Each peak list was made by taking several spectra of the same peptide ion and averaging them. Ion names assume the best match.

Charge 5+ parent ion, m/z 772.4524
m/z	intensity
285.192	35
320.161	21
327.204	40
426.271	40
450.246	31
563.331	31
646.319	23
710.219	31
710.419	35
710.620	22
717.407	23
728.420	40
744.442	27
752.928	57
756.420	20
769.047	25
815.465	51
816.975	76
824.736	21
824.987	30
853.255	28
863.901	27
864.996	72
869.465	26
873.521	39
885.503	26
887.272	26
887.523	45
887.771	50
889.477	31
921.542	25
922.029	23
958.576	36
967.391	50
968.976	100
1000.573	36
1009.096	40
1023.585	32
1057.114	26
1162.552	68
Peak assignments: y13(2+) 717.407; y14(2+) +A 752.928; y15(2+) +K 816.975; y16(2+) +I 873.521; y18(2+) +GL 958.576; y19(2+) +T 1009.096; b5 450.246; b6 +L 563.331; b16(2+) 815.465; b17(2+) +V 864.996; b18(2+) +I 921.542; b20(2+) +TG 1000.573; b21(2+) +L 1057.114; precursor-17(5+) 769.047; internal AFT 320.161; b18(2+) M+1 922.029
Assignment: AAGIHLVLATQRPSVDVITGLIKANIPTRIAFTVSSK [highly likely]
Modified residues: none
Chemical formula: C174H297N49O49
Share of listed intensity explained: 41%
Cleavages seen: 11 of 36
Protein: DNA translocase FtsK (ftsK, P46889)
Taxon: Escherichia coli
Order not shown by the fragments: A1-H5, V7-D16, N25-K37

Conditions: Derived from Escherichia coli. Tandem mass spectra were obtained by HCD.